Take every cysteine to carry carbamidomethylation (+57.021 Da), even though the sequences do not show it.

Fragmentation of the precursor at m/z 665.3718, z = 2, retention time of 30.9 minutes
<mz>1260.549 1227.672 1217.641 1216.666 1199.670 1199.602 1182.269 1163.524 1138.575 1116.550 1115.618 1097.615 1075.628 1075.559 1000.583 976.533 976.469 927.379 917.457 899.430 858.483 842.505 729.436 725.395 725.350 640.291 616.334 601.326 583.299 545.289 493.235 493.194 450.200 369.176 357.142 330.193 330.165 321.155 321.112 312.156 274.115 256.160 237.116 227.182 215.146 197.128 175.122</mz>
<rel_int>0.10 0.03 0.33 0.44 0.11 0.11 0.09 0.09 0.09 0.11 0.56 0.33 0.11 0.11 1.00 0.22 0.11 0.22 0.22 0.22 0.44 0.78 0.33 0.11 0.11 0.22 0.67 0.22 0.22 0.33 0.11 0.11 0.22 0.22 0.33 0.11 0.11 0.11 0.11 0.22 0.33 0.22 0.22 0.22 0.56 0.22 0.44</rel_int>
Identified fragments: y1 at 175.122 | y5 at 616.334 | y6 at 729.436 | y7 at 842.505 | y9 at 1000.583 | y10 at 1115.618 | y11 at 1216.666 | b3 at 330.165 | b6 at 601.326 | y10-H2O at 1097.615 | b2-H2O at 197.128 | b3-H2O at 312.156 | b4-H2O at 369.176 | b6-H2O at 583.299
Candidates:
1. ITDGTLLAQIER | almost certain
Mods: none; Calculated monoisotopic mass: 1328.7300 Da; Precursor error: -0.7 ppm; Share of listed intensity explained: 48%; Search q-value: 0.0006; Residues whose order the peaks leave open: G4-T5, A8-E11

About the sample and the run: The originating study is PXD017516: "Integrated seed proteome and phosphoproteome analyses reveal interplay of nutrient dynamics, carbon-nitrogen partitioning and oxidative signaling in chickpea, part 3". The sample was prepared from Cicer arietinum. The digesting enzyme was trypsin. The mass spectrometer was TripleTOF 6600.